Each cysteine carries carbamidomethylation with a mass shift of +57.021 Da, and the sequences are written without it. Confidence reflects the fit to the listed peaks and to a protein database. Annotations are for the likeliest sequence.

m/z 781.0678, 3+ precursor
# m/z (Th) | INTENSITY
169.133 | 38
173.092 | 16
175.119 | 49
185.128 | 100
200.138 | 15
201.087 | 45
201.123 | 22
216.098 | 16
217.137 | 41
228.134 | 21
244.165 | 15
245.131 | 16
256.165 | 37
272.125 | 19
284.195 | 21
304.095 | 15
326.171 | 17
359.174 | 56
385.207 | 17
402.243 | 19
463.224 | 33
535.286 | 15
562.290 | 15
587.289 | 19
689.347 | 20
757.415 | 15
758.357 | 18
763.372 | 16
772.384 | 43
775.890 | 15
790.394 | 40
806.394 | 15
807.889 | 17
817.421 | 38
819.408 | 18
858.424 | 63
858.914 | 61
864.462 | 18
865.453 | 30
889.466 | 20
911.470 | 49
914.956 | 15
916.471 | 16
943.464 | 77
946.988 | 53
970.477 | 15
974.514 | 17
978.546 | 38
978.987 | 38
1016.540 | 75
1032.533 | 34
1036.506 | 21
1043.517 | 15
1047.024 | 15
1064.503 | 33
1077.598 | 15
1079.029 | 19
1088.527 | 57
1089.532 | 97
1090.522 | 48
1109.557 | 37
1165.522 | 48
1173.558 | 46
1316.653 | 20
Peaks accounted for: 175.119 is y1+ | 185.128 is b2+ | 256.165 is b3+ | 272.125 is internal-AEA | 385.207 is b4+ | 463.224 is y5+ | 562.290 is y6+ | 587.289 is y11++ | 758.357 is y14++ | 772.384 is y8-H2O+ | 790.394 is y8+ | 807.889 is y15++ | 858.424 is y16++ | 889.466 is y9+ | 911.470 is y18-CH4SO++ | 914.956 is y17++ | 943.464 is y18++ | 946.988 is y19-CH4SO++ | 970.477 is y19-NH3++ | 978.987 is y19++ | 1036.506 is y10+ | 1043.517 is y20++ | 1047.024 is y21-CH4SO++ | 1079.029 is y21++ | 1173.558 is y11+
Assignment: ALAEAGLTVENVHM[+15.9949]VEVVGSGSR (99%)
Modifications: oxidation on M14 | Molecular formula: C98H165N29O35S | Calculated mass: 2340.1744 Da | Mass error: +3.1 ppm | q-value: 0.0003

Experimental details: Proteins were subjected to digestion with trypsin. The mass spectrometer was Q Exactive HF.